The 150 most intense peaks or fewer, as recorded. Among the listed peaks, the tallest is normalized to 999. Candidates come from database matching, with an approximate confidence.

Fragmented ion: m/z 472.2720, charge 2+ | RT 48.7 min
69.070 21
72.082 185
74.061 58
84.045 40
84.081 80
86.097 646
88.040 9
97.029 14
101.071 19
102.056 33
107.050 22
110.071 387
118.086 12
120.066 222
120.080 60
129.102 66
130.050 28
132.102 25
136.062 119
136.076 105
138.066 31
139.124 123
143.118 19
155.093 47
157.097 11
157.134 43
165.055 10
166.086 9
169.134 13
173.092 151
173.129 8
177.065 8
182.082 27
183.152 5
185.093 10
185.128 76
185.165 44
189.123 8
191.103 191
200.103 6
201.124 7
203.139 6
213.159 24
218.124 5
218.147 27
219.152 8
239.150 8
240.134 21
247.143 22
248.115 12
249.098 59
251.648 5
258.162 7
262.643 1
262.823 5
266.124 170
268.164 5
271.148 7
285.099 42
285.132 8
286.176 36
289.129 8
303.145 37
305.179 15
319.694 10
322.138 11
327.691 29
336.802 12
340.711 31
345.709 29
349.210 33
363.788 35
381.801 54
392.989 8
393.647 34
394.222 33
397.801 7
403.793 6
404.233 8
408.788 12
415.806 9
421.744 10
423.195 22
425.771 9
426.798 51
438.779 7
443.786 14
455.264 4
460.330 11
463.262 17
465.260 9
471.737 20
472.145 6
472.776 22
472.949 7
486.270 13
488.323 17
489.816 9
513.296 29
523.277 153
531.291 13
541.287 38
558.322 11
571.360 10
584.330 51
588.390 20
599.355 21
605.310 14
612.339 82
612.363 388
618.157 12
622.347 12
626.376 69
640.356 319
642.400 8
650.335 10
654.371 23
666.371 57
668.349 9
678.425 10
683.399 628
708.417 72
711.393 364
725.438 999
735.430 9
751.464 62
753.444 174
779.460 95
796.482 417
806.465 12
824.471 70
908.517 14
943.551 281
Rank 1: HQKFVIAT
Assignment confidence: 99%
Mods: none
Calculated mass: 942.5287 Da
Mass error: +0.8 ppm
Bond coverage: 7 of 7
Stretches of unproven order: none
Fragment annotation:
mz,ion
72.082,V immonium
74.061,T immonium
84.045,Q-NH3 immonium
84.081,K-NH3 immonium
86.097,L/I immonium
101.071,Q immonium
102.056,y1-H2O
110.071,H immonium
120.066,y1
120.080,F immonium
173.092,y2-H2O
191.103,y2
248.115,b2-H2O
249.098,b2-NH3
266.124,b2
271.148,b4 2+
286.176,y3-H2O
394.222,b3
404.233,b7-NH3 2+
463.262,precursor-H2O 2+
488.323,internal-KFVI
513.296,a4
523.277,b4-H2O
541.287,b4
612.363,a5
622.347,b5-H2O
640.356,b5
678.425,y6
735.430,b6-H2O
753.444,b6
796.482,a7
806.465,y7
824.471,b7

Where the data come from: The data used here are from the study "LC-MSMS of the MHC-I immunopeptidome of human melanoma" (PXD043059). The sample material stems from Homo sapiens. Conditions of this sample: extract: MHC class I immunoprecipitated peptides. No digest: the peptides were measured without adding a protease. Source instrument: orbitrap.